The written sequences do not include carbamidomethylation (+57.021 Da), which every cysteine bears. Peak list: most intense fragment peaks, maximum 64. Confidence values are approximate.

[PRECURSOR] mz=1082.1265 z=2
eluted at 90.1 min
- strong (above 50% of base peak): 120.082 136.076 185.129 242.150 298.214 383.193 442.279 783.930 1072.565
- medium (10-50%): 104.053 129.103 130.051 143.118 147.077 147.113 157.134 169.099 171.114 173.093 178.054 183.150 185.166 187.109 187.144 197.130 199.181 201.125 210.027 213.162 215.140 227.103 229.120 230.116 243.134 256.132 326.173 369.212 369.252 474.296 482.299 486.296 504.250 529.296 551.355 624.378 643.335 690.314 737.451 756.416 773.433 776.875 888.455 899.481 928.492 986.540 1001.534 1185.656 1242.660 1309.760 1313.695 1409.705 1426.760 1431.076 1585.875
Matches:
1. ALLAPASLIAANAGVEGAVVVEK (0.99)
Modifications: none
Chemical formula: C97H167N25O30
Precursor mass error: +3.4 ppm
Cleavages seen: 11 of 22
Taxon: Marchantia polymorpha
Order not shown by the fragments: A1-L2, P5-S7, A11-N12, G14-V19, V20-E22
Fragment annotation:
129.103 y1-H2O
147.113 y1
157.134 a2
185.129 b2
298.214 b3
369.252 b4
474.296 y4
529.296 y11^2+
624.378 b7
737.451 b8
986.540 y10
1242.660 y13
1313.695 y14

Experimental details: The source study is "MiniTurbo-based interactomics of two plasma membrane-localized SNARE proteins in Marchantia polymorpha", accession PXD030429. Species of origin: Marchantia polymorpha. The digesting enzyme was trypsin. Acquisition: HCD on Q Exactive.